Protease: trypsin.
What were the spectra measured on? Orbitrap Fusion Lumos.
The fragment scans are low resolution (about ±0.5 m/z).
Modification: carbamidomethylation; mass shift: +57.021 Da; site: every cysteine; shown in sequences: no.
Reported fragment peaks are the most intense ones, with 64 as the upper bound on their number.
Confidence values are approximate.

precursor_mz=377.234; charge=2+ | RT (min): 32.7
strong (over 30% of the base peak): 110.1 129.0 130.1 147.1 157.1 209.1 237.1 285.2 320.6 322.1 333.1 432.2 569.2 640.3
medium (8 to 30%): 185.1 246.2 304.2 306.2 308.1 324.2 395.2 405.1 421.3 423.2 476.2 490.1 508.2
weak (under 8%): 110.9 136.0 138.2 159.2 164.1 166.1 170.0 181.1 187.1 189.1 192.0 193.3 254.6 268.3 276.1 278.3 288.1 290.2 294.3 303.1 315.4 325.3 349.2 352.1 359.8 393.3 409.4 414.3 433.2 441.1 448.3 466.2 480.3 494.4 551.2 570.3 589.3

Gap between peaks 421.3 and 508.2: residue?
A difference of 86.9 is observed; it matches serine (S), residue mass 87.0.

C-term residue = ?
Lysine [K].

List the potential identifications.
* LAHVSVK, probability 0.99

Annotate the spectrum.
y5(2+) 285.2; y1 147.1; y4 432.2; Imm-H 110.1; y1-18 129.0; y3 333.1; a2 157.1; b3 322.1; y5 569.2; y6 640.3; y6(2+) 320.6; b5 508.2; b2 185.1; b5-18 490.1; y2 246.2; b4 421.3; b3-18 304.2; b6-18 589.3; y4-18 414.3; y4 isotope 433.2; y5-18 551.2; y5 isotope 570.3